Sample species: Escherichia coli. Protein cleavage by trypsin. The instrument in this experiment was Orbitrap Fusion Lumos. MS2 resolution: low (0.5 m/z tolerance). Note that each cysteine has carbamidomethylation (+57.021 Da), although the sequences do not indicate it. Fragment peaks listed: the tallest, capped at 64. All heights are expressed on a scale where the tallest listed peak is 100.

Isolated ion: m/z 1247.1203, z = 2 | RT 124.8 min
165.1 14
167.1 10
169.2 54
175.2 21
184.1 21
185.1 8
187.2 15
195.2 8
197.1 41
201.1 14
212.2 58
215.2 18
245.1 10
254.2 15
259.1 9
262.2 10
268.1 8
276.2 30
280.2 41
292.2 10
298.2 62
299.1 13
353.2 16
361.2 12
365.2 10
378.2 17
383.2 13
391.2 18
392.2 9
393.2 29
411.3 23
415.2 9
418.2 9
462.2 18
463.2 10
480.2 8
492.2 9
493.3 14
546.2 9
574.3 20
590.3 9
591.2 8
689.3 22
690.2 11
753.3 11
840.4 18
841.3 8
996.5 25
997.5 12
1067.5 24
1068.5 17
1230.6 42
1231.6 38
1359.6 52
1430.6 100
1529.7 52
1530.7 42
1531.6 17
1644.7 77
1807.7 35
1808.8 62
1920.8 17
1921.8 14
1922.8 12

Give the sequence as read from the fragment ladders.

Precursor m/z = 1247.1203, charge = 2+, neutral mass = 2492.226 Da.

Stepping through the y ions from the C-terminus, beginning from water plus a proton (19.018):
y1 175.2: +156.2 = R
y2 262.2: +87.0 = S
y3 361.2: +99.0 = V
y4 462.2: +101.0 = T
y5 590.3: +128.1 = K/Q
y6 753.3: +163.0 = Y
y7 840.4: +87.1 = S
y? 996.5: +156.1 = possibly R, or G + V (order not shown)
y? 1067.5: +71.0 = A
y? 1230.6: +163.1 = Y
y? 1359.6: +129.0 = E
y? 1430.6: +71.0 = A
y? 1529.7: +99.1 = V
y? 1644.7: +115.0 = D
y? 1807.7: +163.0 = Y
y? 1920.8: +113.1 = L/I
Last y ion to whole peptide (MH+): 572.4 = a stretch that the mass alone does not identify

Result: [572.4 Da]LYDVAEYA[156.1 Da]SY(K/Q)TVSR, incomplete where a mass is shown. Any L could be I.

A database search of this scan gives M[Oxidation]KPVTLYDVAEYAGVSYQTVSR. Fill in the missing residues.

572.4: M[Oxidation]KPVT, 572.299 by calculation
156.1: GV, 156.090 by calculation
The whole peptide comes to 2492.226 Da, against 2492.226 measured.

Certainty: near certain
Assignments:
y13	1430.6
y15	1644.7
y12	1359.6
y14	1529.7
y14 isotope	1530.7
y11	1230.6
y11 isotope	1231.6
y16	1807.7
b2	276.2
y9	996.5
y10	1067.5
y1	175.2
y7	840.4
y4	462.2
y10 isotope	1068.5
y17	1920.8
y17 isotope	1921.8
y9 isotope	997.5
y3	361.2
y6	753.3
y2-NH3	245.1
y2	262.2
y5	590.3
b2-NH3	259.1
y7 isotope	841.3